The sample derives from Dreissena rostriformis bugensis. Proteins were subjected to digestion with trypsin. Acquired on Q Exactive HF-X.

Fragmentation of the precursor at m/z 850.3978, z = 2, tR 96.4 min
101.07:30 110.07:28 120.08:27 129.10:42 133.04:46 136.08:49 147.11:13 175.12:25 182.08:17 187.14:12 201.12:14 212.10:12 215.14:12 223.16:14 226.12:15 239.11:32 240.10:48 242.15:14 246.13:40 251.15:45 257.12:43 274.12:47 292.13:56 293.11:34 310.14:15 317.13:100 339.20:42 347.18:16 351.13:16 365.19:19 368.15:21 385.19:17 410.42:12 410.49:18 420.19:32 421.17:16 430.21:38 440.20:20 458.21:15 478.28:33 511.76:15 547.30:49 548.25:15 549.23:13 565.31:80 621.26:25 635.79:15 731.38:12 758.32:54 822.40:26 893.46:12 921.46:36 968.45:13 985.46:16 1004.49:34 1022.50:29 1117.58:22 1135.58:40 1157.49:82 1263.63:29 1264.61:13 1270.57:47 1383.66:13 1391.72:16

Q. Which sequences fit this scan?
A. (carb)-IC(cam)ILGDQVHC(cam)DQAK
Confidence: probable

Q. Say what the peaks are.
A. [(101.07, "imm(Q)"), (110.07, "imm(H)"), (129.10, "a1"), (133.04, "imm(C(cam))"), (147.11, "y1"), (201.12, "y2-NH3"), (317.13, "b2"), (365.19, "int. QVH"), (420.19, "y7-H2O++"), (430.21, "b3"), (621.26, "y5"), (635.79, "y11++"), (758.32, "y6"), (985.46, "y8"), (1157.49, "y10"), (1270.57, "y11"), (1383.66, "y12")]

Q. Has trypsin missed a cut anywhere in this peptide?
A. Count: 0.

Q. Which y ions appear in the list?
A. y1, y5, y6, y8, y10, y11 and y12.